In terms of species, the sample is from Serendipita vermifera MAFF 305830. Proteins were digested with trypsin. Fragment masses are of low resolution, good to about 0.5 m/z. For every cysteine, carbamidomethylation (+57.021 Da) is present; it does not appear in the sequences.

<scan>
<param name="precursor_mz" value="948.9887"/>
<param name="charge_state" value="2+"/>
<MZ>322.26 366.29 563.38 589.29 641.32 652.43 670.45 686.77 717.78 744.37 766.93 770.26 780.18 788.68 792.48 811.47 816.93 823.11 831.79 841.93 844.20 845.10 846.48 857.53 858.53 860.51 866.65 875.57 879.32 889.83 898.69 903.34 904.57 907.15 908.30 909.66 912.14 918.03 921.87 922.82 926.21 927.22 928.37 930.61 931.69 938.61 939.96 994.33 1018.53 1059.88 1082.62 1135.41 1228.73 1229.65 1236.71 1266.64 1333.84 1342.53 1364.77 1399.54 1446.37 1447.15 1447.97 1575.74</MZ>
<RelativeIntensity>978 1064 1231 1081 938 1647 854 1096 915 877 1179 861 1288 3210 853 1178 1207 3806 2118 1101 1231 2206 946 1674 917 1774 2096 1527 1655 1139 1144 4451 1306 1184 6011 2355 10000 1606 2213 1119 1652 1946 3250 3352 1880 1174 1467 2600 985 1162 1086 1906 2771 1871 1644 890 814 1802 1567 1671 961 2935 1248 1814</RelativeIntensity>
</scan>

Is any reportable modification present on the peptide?
No, there is none to report.

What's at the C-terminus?
E = glutamate.

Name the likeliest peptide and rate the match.
* VVDALGNPIDGKGPIESSE 99%

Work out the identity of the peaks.
y9+ at 903.34, b16++ at 788.68, y12+ at 1228.73, b10+ at 994.33, y12+ isotope at 1229.65, b16+ at 1575.74, y13+ at 1342.53, y14+ at 1399.54, b9+ at 879.32, b13+ at 1236.71, b18++ at 875.57, precursor-H2O++ at 939.96, y10+ at 1018.53, y8+ at 846.48, a7+ at 641.32, y16++ at 792.48

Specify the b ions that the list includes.
b9, b10, b13, b16 and b18.

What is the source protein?
ATP synthase subunit alpha (M408DRAFT_187180, A0A0C2X3P9), residues 134 to 152.

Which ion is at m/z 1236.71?
At m/z 1236.71: b13+, corresponding to the first 13 residues (VVDALGNPIDGKG), charge 1+.